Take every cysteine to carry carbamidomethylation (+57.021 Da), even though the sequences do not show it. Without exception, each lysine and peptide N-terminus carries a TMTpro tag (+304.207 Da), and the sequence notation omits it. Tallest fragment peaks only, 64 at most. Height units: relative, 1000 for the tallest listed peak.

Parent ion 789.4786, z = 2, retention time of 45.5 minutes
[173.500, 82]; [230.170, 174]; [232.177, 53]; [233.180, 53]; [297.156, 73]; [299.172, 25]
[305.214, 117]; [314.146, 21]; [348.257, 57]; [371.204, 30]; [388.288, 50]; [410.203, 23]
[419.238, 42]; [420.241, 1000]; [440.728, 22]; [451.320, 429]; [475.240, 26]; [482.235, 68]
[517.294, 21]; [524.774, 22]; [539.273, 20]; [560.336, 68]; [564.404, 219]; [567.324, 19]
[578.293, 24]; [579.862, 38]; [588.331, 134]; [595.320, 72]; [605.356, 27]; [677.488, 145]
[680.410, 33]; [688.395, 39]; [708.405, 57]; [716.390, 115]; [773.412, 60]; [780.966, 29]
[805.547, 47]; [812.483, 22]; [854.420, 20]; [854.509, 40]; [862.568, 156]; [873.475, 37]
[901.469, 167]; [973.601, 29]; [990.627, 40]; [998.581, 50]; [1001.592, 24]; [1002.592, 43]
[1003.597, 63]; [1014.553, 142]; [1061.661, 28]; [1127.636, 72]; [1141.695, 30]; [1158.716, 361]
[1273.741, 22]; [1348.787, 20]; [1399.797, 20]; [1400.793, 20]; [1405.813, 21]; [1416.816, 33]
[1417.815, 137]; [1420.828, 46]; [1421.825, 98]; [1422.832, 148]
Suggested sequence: DPAQGQLLK
Chance of being right: 99%
Mods: only the fixed ones
Molecular formula: C58[13C]14H122N14[15N]4O20
Theoretical neutral mass: 1576.9434 Da
Intensity explained: 70%
Backbone bonds with an ion: 8 of 8
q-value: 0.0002
Measured neutral mass: 1576.943 Da
Order not shown by the fragments: none
Matched peaks: 297.156 int PAQ | 299.172 int GQL | 305.214 intact tag | 314.146 int QGQ | 420.241 b1 | 451.320 y1 | 482.235 int PAQGQ | 517.294 b2 | 560.336 a3 | 564.404 y2 | 579.862 y8++ | 588.331 b3 | 595.320 int PAQGQL | 677.488 y3 | 688.395 a4 | 716.390 b4 | 773.412 b5 | 780.966 precursor-NH3++ | 805.547 y4 | 862.568 y5 | 873.475 a6 | 901.469 b6 | 973.601 y6-NH3 | 990.627 y6 | 1014.553 b7 | 1061.661 y7 | 1127.636 b8 | 1141.695 y8-NH3 | 1158.716 y8

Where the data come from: Origin (species): Rattus norvegicus. Conditions of this sample: material: whole brain. Digestion was done with trypsin. Acquired on Orbitrap Fusion with HCD.